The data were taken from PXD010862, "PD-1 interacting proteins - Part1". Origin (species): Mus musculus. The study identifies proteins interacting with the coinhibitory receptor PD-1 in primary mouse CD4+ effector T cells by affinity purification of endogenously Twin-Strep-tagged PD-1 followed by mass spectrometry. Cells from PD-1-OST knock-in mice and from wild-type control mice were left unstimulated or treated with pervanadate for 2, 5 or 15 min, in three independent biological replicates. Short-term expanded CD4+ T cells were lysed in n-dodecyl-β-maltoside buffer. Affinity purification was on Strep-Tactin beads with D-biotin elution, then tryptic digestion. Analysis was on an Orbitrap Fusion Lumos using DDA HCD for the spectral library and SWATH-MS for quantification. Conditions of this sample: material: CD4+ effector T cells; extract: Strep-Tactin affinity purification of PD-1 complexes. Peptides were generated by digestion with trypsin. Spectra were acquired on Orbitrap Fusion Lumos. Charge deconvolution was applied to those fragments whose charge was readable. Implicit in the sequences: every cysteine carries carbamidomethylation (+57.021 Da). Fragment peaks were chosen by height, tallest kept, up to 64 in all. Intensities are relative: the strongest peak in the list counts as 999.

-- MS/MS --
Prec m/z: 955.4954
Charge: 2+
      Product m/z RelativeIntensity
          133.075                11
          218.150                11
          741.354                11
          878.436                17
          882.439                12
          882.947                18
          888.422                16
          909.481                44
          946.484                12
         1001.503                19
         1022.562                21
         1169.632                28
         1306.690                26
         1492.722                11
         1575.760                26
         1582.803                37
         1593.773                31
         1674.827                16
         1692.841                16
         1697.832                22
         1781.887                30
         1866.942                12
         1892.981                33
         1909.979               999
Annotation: none made
Likeliest peptide: no peptide assigned
Precursor neutral mass: 1908.976 Da